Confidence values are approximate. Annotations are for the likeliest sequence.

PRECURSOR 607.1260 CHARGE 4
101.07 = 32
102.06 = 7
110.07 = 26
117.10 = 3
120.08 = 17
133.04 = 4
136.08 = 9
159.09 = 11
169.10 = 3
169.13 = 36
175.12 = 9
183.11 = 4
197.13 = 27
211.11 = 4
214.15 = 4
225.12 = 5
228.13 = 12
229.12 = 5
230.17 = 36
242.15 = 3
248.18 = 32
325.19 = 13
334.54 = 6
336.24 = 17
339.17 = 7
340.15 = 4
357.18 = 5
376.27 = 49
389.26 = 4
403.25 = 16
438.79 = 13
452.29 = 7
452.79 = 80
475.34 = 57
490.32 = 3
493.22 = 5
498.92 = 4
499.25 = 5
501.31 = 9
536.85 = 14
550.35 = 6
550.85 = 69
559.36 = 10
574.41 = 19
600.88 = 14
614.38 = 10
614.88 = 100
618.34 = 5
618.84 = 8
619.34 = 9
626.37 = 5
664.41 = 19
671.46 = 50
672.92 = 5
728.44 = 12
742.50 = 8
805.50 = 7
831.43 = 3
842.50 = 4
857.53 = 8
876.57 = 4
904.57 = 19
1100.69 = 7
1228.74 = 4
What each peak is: y1 at 376.27; y2 at 475.34; y3 at 574.41; y4 at 671.46; y4 2+ at 336.24; y5 at 742.50; y6 at 857.53; b3 at 805.50; b3 2+ at 403.25; b4 at 904.57; b4 2+ at 452.79; b5 2+ at 501.31; b6 at 1100.69; b6 2+ at 550.85; b7 at 1228.74; b7 2+ at 614.88; b8 2+ at 664.41; b9 2+ at 728.44; b11 2+ at 842.50; a4 at 876.57; internal-AP at 169.10; internal-VP-CO at 169.13; internal-VP at 197.13; internal-QL-CO at 214.15; internal-VQ at 228.13; internal-LD at 229.12; internal-QL at 242.15; internal-PVQ at 325.19; internal-QLD at 357.18; imm. Q at 101.07; tag ion at 230.17
Assignment: [TMT6plex]-K[TMT6plex]SMVPVQVQLDAPVVK[TMT6plex]
Confidence in the match: 99%
Modified residues: a TMT 6/10/11-plex tag on the N-terminus, a TMT 6/10/11-plex tag on K1 and a TMT 6/10/11-plex tag on K16
Monoisotopic mass: 2424.4747 Da
Error: +0.1 ppm
Matched intensity: 72%
From protein: Regulator of chromosome condensation (Rcc1, Q8VE37)
Taxon: Mus musculus

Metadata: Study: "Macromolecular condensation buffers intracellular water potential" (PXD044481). The sample was taken from Mus musculus. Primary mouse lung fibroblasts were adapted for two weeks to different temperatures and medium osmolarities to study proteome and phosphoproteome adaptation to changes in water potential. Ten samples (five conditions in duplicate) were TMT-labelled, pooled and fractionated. Experimental condition: material: primary lung fibroblasts; tmt channels: control, hypoosmotic, hyperosmotic, low temperature, high temperature (duplicates) mixed in one run. The digesting enzyme was trypsin. Instrument = Q Exactive; fragmentation = HCD.